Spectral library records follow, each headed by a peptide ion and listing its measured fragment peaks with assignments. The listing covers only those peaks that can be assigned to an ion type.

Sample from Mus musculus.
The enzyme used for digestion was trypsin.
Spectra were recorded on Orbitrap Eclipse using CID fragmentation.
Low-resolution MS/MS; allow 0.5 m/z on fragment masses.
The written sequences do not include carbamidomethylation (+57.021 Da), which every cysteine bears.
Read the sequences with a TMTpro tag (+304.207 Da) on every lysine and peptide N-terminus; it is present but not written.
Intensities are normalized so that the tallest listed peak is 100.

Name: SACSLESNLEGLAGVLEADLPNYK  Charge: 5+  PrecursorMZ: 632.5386
413.46 | 100 y4^2
451.32 | 40 y1
562.97 | 42 y7^2
614.46 | 40 y2
623.35 | 23 b3
683.99 | 95 y9^2
710.41 | 17 b4
762.11 | 39 y11^2
783.76 | 32 b12^2
818.88 | 20 b13^2
825.44 | 40 y4
826.52 | 17 y4+i
847.66 | 47 b14^2
Conf.: near certain

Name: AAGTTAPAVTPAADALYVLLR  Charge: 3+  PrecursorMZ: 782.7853
389.17 | 10 b6^2 or y6^2
437.89 | 14 b7^2
447.23 | 4 b2
473.49 | 20 b8^2
500.45 | 11 y4
564.53 | 10 b10-H2O^2
573.57 | 100 b10^2
601.65 | 64 y11^2
613.06 | 8 b11-H2O^2
651.77 | 14 y12^2
657.55 | 5 b12^2
663.51 | 13 y5
688.45 | 8 b5-H2O
689.37 | 4 b5-H2O+i
706.34 | 17 b5
707.31 | 7 b5+i
749.48 | 6 a6
759.41 | 56 b6-H2O or y6-NH3
776.44 | 4 y6
842.77 | 20 b16^2
847.44 | 5 y7
924.30 | 32 b17^2
945.47 | 10 b8
946.55 | 7 b8+i
962.50 | 13 y8
963.55 | 9 y8+i
973.93 | 45 b18^2
1030.40 | 44 b19^2
1033.48 | 5 y9
1044.63 | 25 b9
1045.59 | 8 b9+i
1087.07 | 19 b20^2
1104.54 | 6 y10
1145.59 | 31 b10
1146.65 | 16 b10+i
1201.64 | 88 y11
1202.63 | 76 y11+i
1302.74 | 19 y12
1569.86 | 4 y15
1570.84 | 6 b15
Conf.: near certain